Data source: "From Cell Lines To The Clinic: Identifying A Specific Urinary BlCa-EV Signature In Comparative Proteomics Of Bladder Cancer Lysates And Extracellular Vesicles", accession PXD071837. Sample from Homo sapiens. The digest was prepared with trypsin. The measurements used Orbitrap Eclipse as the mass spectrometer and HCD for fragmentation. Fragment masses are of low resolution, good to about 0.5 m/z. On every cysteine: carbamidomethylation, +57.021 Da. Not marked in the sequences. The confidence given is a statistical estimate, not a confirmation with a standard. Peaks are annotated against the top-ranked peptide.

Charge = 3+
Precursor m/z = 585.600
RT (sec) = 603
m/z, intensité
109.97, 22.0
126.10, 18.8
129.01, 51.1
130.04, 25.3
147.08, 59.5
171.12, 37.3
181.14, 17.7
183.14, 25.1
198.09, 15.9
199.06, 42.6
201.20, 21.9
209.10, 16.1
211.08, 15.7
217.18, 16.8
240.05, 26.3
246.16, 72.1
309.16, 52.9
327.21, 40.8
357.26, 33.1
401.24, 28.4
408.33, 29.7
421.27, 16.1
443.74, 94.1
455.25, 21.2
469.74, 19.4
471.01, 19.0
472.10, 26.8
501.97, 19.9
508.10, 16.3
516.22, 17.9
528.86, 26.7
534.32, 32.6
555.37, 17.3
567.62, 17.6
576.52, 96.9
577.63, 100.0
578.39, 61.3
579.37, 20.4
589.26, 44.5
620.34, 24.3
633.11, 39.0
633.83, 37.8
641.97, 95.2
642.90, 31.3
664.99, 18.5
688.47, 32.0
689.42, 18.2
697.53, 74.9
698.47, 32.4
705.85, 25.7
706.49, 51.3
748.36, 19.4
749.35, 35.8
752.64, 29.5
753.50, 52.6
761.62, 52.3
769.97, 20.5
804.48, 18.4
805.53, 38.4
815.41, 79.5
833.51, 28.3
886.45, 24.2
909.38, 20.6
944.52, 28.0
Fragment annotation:
y9 2+	577.63
y10 2+	641.97
y2	246.16
y1	147.08
y1-H2O	129.01
y8 2+	534.32
b6	688.47
y11 2+	705.85
b4-H2O	455.25
y12 2+	769.97
y7 2+	469.74
y11 3+	471.01
b6 isotope	689.42
b2	217.18
Proposed peptide: ESQQQSEDREYEVK
Posterior probability: 99%
Theoretical neutral mass: 1753.7755 Da; Matched intensity: 26%; Bonds covered: 8 of 13; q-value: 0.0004; Protein's organism: Homo sapiens; Precursor neutral mass: 1753.778 Da